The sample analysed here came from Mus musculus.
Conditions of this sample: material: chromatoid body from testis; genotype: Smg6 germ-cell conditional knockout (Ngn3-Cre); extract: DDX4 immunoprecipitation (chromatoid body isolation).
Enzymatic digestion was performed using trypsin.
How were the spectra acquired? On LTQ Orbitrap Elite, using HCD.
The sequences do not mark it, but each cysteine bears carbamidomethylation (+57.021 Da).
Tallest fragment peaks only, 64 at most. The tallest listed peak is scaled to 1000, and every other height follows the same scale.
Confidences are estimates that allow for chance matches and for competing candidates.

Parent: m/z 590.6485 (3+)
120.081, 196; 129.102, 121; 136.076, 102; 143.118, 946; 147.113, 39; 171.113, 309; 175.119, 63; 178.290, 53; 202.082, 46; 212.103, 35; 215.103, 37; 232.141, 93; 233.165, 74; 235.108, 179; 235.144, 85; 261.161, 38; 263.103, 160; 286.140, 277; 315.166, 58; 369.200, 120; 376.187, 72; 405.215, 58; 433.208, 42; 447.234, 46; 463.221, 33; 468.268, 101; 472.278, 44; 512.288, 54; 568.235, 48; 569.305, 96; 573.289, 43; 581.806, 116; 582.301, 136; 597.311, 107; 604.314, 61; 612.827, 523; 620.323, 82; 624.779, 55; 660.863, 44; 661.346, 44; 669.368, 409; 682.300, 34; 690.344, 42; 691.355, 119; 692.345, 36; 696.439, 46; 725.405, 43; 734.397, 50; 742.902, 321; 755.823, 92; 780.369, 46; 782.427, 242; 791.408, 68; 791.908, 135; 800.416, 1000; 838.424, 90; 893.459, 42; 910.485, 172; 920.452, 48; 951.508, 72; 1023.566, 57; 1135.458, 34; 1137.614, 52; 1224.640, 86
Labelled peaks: 175.119 -> y(1) +R, 232.141 -> y(2) +G, 369.200 -> y(3) +H, 468.268 -> y(4) +V, 597.311 -> y(5) +E, 725.405 -> y(6) +K, 782.427 -> y(7) +G, 910.485 -> y(8) +Q, 1023.566 -> y(9) +L, 512.288 -> y(9)++, 1137.614 -> y(10) +N, 569.305 -> y(10)++, 1224.640 -> y(11) +S, 612.827 -> y(11)++, 669.368 -> y(12)++ +L, 742.902 -> y(13)++ +F, 800.416 -> y(14)++ +D, 171.113 -> b(2) +AV, 286.140 -> b(3) +D, 433.208 -> b(4) +F, 893.459 -> y(8)-NH3, 447.234 -> y(8)-NH3++, 604.314 -> y(11)-NH3++, 791.408 -> y(14)-H2O++, 791.908 -> y(14)-NH3++, 143.118 -> a(2), 405.215 -> a(4), 202.082 -> int(SN), 215.103 -> int(VD), 233.165 -> int(FL-CO), 235.108 -> int(DF-CO), 261.161 -> int(FL), 263.103 -> int(DF), 315.166 -> int(LSN), 376.187 -> int(DFL), 463.221 -> int(DFLS), 120.081 -> F immonium
Putative peptide: AVDFLSNLQGKEVHGR
Certainty: confident, 99%
Lower-ranked matches: none found
Modified residues: none
Formula: C77H124N24O24
Protein: Tudor domain-containing protein 6 (Tdrd6, P61407)
Location: 154-169
Protein's organism: Mus musculus
Observed mass: 1768.924 Da
Order not shown by the fragments: A1-V2